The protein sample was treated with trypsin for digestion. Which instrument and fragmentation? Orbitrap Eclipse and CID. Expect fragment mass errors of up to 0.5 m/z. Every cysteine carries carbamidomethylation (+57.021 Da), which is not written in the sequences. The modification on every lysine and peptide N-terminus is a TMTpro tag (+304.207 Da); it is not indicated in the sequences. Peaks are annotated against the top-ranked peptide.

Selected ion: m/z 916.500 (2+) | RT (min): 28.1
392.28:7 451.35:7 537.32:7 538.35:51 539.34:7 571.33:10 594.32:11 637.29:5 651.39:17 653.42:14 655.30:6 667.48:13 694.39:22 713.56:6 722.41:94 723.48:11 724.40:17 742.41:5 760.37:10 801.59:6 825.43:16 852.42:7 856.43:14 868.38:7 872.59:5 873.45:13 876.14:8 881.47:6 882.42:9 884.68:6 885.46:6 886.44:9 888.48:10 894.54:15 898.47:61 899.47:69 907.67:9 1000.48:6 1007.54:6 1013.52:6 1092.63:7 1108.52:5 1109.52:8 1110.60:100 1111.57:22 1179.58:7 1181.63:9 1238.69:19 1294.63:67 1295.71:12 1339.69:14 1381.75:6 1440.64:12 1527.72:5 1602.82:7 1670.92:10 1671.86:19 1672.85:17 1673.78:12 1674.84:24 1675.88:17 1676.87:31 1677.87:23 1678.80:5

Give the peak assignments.
451.35 = y1 +K; 538.35 = y2 +S; 653.42 = y3 +D; 724.40 = y4 +A; 825.43 = y5 +T; 1013.52 = y7 +ST; 1110.60 = y8 +P; 1181.63 = y9 +A; 1238.69 = y10 +G; 1339.69 = y11 +T; 1440.64 = y12 +T; 392.28 = b1 +S; 594.32 = b3 +TT; 651.39 = b4 +G; 722.41 = b5 +A; 1007.54 = b8 +PST; 1108.52 = b9 +T; 1179.58 = b10 +A; 1294.63 = b11 +D; 1381.75 = b12 +S; 1092.63 = y8-18; 801.59 = b6-18; 888.48 = b7-18; 694.39 = a5; 907.67 = precursor-18^2; 539.34 = y2 M+1; 723.48 = b5 M+1; 1111.57 = y8 M+1; 1295.71 = b11 M+1

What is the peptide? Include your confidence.
STTGAPSTTADSK
Reliability: near certain